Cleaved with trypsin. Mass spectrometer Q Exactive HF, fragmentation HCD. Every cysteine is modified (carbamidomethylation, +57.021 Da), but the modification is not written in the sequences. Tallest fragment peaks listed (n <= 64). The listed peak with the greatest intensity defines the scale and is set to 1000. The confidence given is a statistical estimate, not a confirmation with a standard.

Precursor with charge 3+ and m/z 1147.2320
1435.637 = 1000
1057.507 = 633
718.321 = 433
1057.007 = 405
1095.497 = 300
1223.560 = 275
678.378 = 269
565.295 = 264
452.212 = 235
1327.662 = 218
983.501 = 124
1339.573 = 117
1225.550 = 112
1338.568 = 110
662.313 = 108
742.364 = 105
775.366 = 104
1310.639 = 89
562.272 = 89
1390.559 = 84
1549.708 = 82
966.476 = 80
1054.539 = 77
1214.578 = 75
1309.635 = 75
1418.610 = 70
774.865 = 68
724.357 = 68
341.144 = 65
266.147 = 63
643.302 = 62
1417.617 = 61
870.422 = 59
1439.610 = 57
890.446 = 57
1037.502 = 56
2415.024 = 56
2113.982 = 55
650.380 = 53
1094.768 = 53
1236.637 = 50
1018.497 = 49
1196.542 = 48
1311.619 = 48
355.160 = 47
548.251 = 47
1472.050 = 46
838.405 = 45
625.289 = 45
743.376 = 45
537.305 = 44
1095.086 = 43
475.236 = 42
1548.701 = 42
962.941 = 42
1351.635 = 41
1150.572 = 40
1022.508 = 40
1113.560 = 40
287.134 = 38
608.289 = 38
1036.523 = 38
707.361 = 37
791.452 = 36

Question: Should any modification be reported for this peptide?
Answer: Yes, record deamidation on N22.

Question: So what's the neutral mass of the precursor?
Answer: It comes to 3438.674 Da, via (m/z − 1.00728) × 3.

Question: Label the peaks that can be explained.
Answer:
PPA internal 266.15
b3 287.13
PN[+0.9840]GA internal 341.14
PAGE internal 355.16
PPAGE internal 452.21
y4 475.24
y9^2 548.25
y5 562.27
PPAGEI internal 565.30
b7-18 625.29
b7 643.30
y13^2 718.32
b8-18 724.36
b8 742.36
y14^2 774.87
y14^2 isotope 775.37
y7 838.41
b9 870.42
b10-17 966.48
b10 983.50
b11-18 1036.52
b11-17 1037.50
b11 1054.54
y20^2 1057.01
y20^2 isotope 1057.51
y9 1095.50
y21^2 1113.56
b12-18 1196.54
b12 1214.58
y11 1223.56
b13-18 1309.64
b13-17 1310.64
b13 1327.66
y12 1338.57
y12 isotope 1339.57
y13-18 1417.62
y13-17 1418.61
y13 1435.64
y14 1548.70

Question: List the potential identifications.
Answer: SAQLGDAVQLACLPPAGEILPN[+0.9840]GAPCYISGWGR [firm]

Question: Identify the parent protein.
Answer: Chymotrypsin-like elastase family member 3B (Cela3b, Q9CQ52, Mus musculus), residues 131 to 163 (not unique: other genes encoding it, 1).

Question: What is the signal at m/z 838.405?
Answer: The signal at m/z 838.405 corresponds to y7, namely the last 7 residues (YISGWGR), charge 1+.